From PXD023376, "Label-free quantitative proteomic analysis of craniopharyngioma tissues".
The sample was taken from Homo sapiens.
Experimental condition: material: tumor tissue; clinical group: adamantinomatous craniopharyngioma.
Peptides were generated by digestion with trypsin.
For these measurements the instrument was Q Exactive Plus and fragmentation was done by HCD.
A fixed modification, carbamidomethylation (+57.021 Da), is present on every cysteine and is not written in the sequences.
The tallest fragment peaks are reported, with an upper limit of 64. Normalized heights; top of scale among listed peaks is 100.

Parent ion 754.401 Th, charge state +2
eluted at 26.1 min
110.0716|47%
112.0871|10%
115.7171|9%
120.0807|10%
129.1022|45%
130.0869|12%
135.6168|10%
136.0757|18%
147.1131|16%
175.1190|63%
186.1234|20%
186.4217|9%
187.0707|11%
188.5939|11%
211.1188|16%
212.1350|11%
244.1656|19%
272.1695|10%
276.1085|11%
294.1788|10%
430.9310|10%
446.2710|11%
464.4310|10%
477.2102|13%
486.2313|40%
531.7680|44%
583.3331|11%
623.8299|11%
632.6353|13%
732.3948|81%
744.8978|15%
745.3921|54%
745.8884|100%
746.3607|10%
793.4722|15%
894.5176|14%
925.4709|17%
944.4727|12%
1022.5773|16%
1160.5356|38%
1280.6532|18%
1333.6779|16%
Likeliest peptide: AREEQTPLHIASR
Estimated probability: 99%
Modifications: none; Formula: C63H106N22O21; Intensity explained: 54%; Bonds covered: 8 of 12; Organism: Homo sapiens; Order not shown by the fragments: A1-R2, P7-L8, I10-A11
Marked peaks:
ion	m/z
p-NH3++	745.8884
y1	175.1190
p-H2O++	745.3921
H immonium	110.0716
b9++	531.7680
b4	486.2313
y11	1280.6532
b8	925.4709
b2-NH3	211.1188
b12	1333.6779
y9	1022.5773
y7	793.4722
y8	894.5176
b11++	623.8299
y4	446.2710
y5	583.3331
R-NH3 immonium	112.0871